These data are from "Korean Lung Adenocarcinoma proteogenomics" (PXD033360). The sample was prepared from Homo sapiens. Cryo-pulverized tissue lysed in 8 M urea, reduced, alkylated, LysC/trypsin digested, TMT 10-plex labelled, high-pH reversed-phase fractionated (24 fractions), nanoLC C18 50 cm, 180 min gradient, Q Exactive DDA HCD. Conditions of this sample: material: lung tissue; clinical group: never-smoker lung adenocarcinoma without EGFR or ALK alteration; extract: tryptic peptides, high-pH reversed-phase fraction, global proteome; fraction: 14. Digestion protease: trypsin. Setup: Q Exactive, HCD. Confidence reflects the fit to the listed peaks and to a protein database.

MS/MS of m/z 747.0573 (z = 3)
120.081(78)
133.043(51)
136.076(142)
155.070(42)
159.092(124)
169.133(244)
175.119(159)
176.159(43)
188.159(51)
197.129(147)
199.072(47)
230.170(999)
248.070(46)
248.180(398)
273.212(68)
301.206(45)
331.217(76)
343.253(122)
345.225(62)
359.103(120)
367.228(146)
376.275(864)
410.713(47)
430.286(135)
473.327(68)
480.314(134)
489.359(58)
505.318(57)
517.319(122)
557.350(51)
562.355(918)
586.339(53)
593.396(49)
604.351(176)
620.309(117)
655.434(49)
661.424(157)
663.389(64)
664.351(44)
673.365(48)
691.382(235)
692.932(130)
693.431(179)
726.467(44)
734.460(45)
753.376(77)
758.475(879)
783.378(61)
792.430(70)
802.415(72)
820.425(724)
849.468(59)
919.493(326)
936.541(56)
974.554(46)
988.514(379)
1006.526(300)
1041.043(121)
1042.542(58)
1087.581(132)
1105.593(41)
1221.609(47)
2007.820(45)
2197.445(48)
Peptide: (tmt)-TVSSSEVSVC(cam)SEPVWK(tmt)
Reliability: 99%
Precursor mass error: -4.8 ppm; Matched intensity: 70%; Cleavages seen: 14 of 15; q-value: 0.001; From protein: Phosphatidylinositol 4,5-bisphosphate 3-kinase catalytic subunit delta isoform (PIK3CD, O00329); Residues whose order the peaks leave open: S11-E12
Labelled peaks:
| m/z | ion |
|---|---|
| 133.04 | immonium C(cam) |
| 159.09 | immonium W |
| 169.13 | PV-CO internal |
| 197.13 | PV internal |
| 230.17 | tag ion |
| 248.07 | C(cam)S internal |
| 331.22 | b1 |
| 376.28 | y1 |
| 430.29 | b2 |
| 517.32 | b3 |
| 562.36 | y2 |
| 586.34 | b4-H2O |
| 604.35 | b4 |
| 661.42 | y3 |
| 663.39 | a5 |
| 673.37 | b5-H2O |
| 691.38 | b5 |
| 758.48 | y4 |
| 792.43 | a6 |
| 802.42 | b6-H2O |
| 820.43 | b6 |
| 919.49 | b7 |
| 974.55 | y6 |
| 988.51 | b8-H2O |
| 1006.53 | b8 |
| 1087.58 | b9-H2O |
| 1105.59 | b9 |